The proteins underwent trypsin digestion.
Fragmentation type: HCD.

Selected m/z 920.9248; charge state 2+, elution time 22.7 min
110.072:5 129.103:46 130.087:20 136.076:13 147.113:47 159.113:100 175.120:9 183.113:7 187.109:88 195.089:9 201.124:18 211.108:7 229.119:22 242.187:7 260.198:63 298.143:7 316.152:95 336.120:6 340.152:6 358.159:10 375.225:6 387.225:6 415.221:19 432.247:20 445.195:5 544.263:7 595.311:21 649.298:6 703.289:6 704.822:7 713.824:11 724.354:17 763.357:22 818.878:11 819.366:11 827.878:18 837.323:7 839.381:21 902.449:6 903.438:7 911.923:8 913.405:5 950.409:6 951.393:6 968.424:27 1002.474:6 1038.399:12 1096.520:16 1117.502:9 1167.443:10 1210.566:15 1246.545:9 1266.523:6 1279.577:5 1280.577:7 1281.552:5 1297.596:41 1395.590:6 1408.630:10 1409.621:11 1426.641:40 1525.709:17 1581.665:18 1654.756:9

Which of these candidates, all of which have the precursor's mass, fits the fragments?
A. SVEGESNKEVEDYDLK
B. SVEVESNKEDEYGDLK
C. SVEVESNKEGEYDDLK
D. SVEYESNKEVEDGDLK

Option B, SVEVESNKEDEYGDLK. Per candidate, the matched b and y ions number 11 for A, 27 for B, 21 for C and 12 for D.

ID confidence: 99%
What each peak is:
147.11 → y(1)
260.20 → y(2)
375.23 → y(3)
432.25 → y(4)
595.31 → y(5)
724.35 → y(6)
839.38 → y(7)
968.42 → y(8)
1096.52 → y(9)
1210.57 → y(10)
1297.60 → y(11)
649.30 → y(11)^2
1426.64 → y(12)
713.82 → y(12)^2
1525.71 → y(13)
763.36 → y(13)^2
1654.76 → y(14)
827.88 → y(14)^2
187.11 → b(2)
316.15 → b(3)
415.22 → b(4)
544.26 → b(5)
1002.47 → b(9)
1117.50 → b(10)
1246.55 → b(11)
1409.62 → b(12)
1581.67 → b(14)
129.10 → y(1)-H2O
130.09 → y(1)-NH3
242.19 → y(2)-H2O
950.41 → y(8)-H2O
951.39 → y(8)-NH3
1279.58 → y(11)-H2O
1280.58 → y(11)-NH3
1408.63 → y(12)-H2O
704.82 → y(12)-H2O^2
818.88 → y(14)-H2O^2
819.37 → y(14)-NH3^2
298.14 → b(3)-H2O
159.11 → a(2)
387.23 → a(4)
911.92 → precursor-H2O^2
201.12 → internal VE-CO
211.11 → internal VE-H2O
229.12 → internal VE
336.12 → internal YGD
445.20 → internal EVES
136.08 → Y immonium